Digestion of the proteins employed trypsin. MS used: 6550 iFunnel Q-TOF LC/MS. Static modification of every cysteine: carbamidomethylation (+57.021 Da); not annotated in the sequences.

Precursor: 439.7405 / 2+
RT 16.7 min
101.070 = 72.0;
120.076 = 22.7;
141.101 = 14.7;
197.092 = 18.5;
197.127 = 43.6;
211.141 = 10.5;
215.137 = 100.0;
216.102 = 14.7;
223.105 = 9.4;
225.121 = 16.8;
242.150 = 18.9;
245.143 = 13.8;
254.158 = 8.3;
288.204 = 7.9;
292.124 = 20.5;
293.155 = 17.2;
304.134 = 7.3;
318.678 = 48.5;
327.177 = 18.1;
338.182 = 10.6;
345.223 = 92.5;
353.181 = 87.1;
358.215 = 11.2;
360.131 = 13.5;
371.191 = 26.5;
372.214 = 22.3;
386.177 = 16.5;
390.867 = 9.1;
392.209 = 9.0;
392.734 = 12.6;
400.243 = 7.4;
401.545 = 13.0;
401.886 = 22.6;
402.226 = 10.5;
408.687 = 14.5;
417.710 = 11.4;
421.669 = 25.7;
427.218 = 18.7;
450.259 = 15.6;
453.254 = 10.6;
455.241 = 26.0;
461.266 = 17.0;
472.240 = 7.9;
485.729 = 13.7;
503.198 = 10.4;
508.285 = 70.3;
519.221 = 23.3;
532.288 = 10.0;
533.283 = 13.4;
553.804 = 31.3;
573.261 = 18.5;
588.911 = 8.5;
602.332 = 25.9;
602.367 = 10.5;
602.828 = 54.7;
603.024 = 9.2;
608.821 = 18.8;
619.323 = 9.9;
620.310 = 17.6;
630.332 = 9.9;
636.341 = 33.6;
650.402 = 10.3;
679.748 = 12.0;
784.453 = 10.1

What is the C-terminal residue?
The residue is arginine (R).

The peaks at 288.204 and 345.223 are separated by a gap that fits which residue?
The gap amounts to 57.019; the matching residue is glycine (G) at residue mass 57.021.

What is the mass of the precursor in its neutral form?
That works out to 877.466 Da: (m/z − 1.00728) × 2.

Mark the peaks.
mz,ion
288.204,y2 +IR
345.223,y3 +G
508.285,y4 +Y
636.341,y5 +Q
318.678,y5^2
371.191,b3 +EIQ
619.323,y5-17
225.121,b2-18
353.181,b3-18
573.261,b5-18
215.137,a2
101.070,immonium Q

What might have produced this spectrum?
EIQYGIR (prob. 90%)

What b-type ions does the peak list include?
b3.

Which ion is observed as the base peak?
m/z: 215.137 | Ion: a2 | Description: the first 2 residues (EI), charge 1+, minus CO

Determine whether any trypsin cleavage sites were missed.
No missed sites.